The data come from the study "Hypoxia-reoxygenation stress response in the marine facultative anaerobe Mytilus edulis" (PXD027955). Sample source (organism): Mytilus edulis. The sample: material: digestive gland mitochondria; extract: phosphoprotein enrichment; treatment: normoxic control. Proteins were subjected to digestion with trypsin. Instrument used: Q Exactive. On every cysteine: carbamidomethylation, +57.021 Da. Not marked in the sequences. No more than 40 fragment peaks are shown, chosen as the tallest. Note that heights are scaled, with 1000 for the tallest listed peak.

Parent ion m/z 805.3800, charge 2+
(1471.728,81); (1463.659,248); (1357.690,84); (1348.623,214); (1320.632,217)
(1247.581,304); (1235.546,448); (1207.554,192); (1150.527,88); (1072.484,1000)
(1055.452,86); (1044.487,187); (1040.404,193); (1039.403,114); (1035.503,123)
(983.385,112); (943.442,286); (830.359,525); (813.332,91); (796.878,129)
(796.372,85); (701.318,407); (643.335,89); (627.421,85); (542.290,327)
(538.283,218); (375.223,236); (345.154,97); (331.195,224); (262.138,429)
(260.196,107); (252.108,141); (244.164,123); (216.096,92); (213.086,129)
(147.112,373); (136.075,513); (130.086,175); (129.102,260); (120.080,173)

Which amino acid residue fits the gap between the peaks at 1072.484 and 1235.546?
The gap is 163.062, which matches tyrosine (Y), residue mass 163.063.

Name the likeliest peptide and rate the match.
RQETADELEYLDK [highly likely, 90%]

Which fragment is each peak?
y1-18 129.102, y1-17 130.086, immonium Y 136.075, y1 147.112, y2 262.138, y3 375.223, y4 538.283, b6 701.318, precursor-18(2+) 796.372, precursor-17(2+) 796.878, b7-17 813.332, b7 830.359, b8 943.442, a9 1044.487, b9-17 1055.452, b9 1072.484, a10 1207.554, b10 1235.546, a11 1320.632, b11 1348.623, b12 1463.659

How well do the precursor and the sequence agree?
Using the theoretical m/z of 805.3888, one obtains an error of -11.0 ppm.